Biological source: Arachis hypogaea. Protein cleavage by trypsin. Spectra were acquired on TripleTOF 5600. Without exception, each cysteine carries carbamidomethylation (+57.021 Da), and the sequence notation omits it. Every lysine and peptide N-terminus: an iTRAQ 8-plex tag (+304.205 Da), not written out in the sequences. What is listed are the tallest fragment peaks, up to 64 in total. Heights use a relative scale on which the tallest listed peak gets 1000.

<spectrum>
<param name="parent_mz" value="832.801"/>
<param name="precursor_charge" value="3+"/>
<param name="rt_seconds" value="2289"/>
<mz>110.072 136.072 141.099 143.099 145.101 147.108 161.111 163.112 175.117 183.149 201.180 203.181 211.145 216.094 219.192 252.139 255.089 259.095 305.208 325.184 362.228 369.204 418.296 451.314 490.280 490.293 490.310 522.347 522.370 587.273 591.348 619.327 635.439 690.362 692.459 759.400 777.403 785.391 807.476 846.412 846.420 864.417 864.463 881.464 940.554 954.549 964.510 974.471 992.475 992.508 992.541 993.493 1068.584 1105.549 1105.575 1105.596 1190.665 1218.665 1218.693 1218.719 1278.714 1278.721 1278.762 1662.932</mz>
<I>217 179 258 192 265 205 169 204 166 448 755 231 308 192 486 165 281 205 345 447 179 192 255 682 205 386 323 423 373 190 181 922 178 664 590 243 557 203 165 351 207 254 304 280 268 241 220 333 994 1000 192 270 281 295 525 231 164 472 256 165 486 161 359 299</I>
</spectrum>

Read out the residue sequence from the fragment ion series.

Precursor m/z = 832.801, charge = 3+, neutral mass = 2495.381 Da.

Series: y; read from: C-terminus; start: water plus a proton (19.018):
y1 451.314: +432.296 = K(+304.21)
y2 522.347: +71.033 = A
y3 635.439: +113.092 = L/I
y4 692.459: +57.020 = G
y5 807.476: +115.017 = D
y6 954.549: +147.073 = F
y7 1068.584: +114.035 = N
y9 1278.721: +210.137 = maybe L/I + P; order not shown
Taking the last y ion from MH+ leaves 1217.67 = an unread stretch

b series, reading in from the N-terminus, initial value a proton (1.007):
b1 362.228: +361.221 = G with the terminal +304.21
b2 490.293: +128.065 = Q
b3 619.327: +129.034 = E
b4 690.362: +71.035 = A
b5 777.403: +87.041 = S
b6 864.417: +87.014 = S
b8 1105.575: +241.158 = maybe L/I + Q; order not shown
b9 1218.665: +113.090 = L/I

These singly charged ions give only part of the sequence: GQEASS<241.158>L<210.137>NFDGLAK. I and L are not distinguished.

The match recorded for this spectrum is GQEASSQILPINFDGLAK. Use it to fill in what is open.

- QI: calculated 241.143, observed 241.158
- PI: calculated 210.137, observed 210.137
Its calculated mass is 2495.385 Da, and the precursor gives 2495.381.

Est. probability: 0.99
Fragment matches:
| m/z | ion |
|---|---|
| 992.508 | b7 |
| 619.327 | b3 |
| 451.314 | y1 |
| 690.362 | b4 |
| 692.459 | y4 |
| 777.403 | b5 |
| 1105.575 | b8 |
| 1218.665 | b9 |
| 325.184 | internal-PIN |
| 522.347 | y2 |
| 490.293 | b2 |
| 305.208 | intact tag |
| 974.471 | b7-18 |
| 1068.584 | y7 |
| 864.417 | b6 |
| 759.400 | b5-18 |
| 954.549 | y6 |
| 846.420 | b6-18 |
| 591.348 | y8^2+ |
| 362.228 | b1 |
| 635.439 | y3 |
| 807.476 | y5 |
| 1190.665 | a9 |
| 1278.721 | y9 |